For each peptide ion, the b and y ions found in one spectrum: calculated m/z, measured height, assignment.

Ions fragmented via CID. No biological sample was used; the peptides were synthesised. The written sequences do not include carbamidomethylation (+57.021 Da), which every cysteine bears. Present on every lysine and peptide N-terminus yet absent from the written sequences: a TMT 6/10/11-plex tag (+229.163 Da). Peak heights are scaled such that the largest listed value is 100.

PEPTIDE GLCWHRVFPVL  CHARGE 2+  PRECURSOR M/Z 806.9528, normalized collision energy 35
287.192 2 b1
328.223 4 y3
400.276 4 b2
442.226 1 b5^2+
475.292 2 y4
520.276 18 b6^2+
527.303 1 y8^2+
560.306 8 b3
569.811 15 b7^2+
643.345 41 b8^2+
663.861 4 y10^2+
691.871 29 b9^2+
730.461 9 y6
741.406 100 b10^2+
746.386 11 b4
867.520 9 y7
883.445 5 b5
1039.546 5 b6
1053.599 8 y8
1138.614 4 b7
1213.630 9 y9
1285.682 11 b8
1326.714 2 y10

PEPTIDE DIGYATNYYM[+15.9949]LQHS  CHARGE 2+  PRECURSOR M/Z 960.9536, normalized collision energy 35
345.197 23 b1
458.281 15 b2
484.251 8 y4
515.303 15 b3
631.287 15 y5
678.366 38 b4
749.403 38 b5
794.350 23 y6
850.451 31 b6
908.432 100 b13^2+
964.494 15 b7
1071.456 15 y8
1127.557 69 b8
1172.504 15 y9
1243.541 15 y10
1290.620 69 b9
1437.656 31 b10
1463.626 8 y12
1550.740 38 b11
1678.798 85 b12

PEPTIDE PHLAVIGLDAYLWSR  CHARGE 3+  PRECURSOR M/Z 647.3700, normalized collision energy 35
232.645 1 b2^2+
262.151 13 y2
289.187 11 b3^2+
324.705 37 b4^2+
374.239 43 b5^2+
430.781 20 b6^2+
448.230 40 y3
459.292 89 b7^2+
464.282 14 b2
512.267 3 y8^2+
515.834 12 b8^2+
540.777 3 y9^2+
561.314 29 y4
573.348 73 b9^2+
577.366 12 b3
597.319 14 y10^2+
608.866 77 b10^2+
682.372 2 y12^2+
690.398 54 b11^2+
724.378 41 y5
738.914 1 y13^2+
747.471 100 b5
795.415 24 y6
807.444 1 y14^2+
839.980 39 b13^2+
860.556 8 b6
883.496 19 b14^2+
910.442 37 y7
917.577 5 b7
1023.526 10 y8
1030.661 1 b8
1080.547 30 y9
1193.631 6 y10

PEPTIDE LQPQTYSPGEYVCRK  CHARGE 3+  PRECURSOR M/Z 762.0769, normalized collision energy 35
343.254 18 b1
376.276 9 y1
471.313 37 b2
477.773 22 y5^2+
542.295 1 y6^2+
570.805 13 y7^2+
619.332 17 y8^2+
662.848 10 y9^2+
692.407 1 y3
696.424 7 b4
744.379 9 y10^2+
791.476 4 y4
794.903 6 y11^2+
797.472 6 b5
858.932 7 y12^2+
907.459 100 y13^2+
954.539 7 y5
960.535 6 b6
971.488 17 y14^2+
1047.567 9 b7
1140.603 2 y7
1237.656 9 y8
1324.688 2 y9
1330.684 4 b10
1588.799 1 y11